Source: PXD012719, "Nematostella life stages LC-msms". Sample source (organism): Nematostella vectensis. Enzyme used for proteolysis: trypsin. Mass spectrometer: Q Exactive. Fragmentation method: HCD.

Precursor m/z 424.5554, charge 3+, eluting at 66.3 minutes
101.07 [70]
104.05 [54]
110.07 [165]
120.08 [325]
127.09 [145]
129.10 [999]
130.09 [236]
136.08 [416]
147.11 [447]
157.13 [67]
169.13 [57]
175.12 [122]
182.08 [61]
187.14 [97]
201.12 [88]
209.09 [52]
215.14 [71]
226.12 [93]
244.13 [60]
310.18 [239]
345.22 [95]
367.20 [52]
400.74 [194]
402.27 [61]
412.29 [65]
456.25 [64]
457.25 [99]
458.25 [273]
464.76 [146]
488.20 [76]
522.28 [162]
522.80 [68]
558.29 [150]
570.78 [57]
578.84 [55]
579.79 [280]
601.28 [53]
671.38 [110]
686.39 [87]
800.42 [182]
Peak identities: y1+ +K (147.11), y2+ +Y (310.18), y3+ +F (457.25), y4+ +T (558.29), y5+ +I (671.38), y6+ +E (800.42), y7++ +K (464.76), y8++ +D (522.28), y9++ +D (579.79), b5+ (601.28), y1-H2O+ (129.10), y1-NH3+ (130.09), y7-NH3++ (456.25), y9-H2O++ (570.78), a2+ (201.12), int. IT-CO (187.14), int. IT (215.14), int. DK (244.13), int. DDKE (488.20), Imm-F (120.08), Imm-Y (136.08)
Likeliest peptide: IDDKEITFYK
Posterior probability: 99%
PTMs: none
Formula: C59H90N12O19
Calculated monoisotopic mass: 1270.6445 Da
Matched intensity: 70%
Bonds covered: 9 of 9
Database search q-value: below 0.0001
From protein: TIR domain-containing protein (NEMVEDRAFT_v1g243976, A7SAI7)
Taxon: Nematostella vectensis
Observed mass: 1270.644 Da
Order not shown by the fragments: none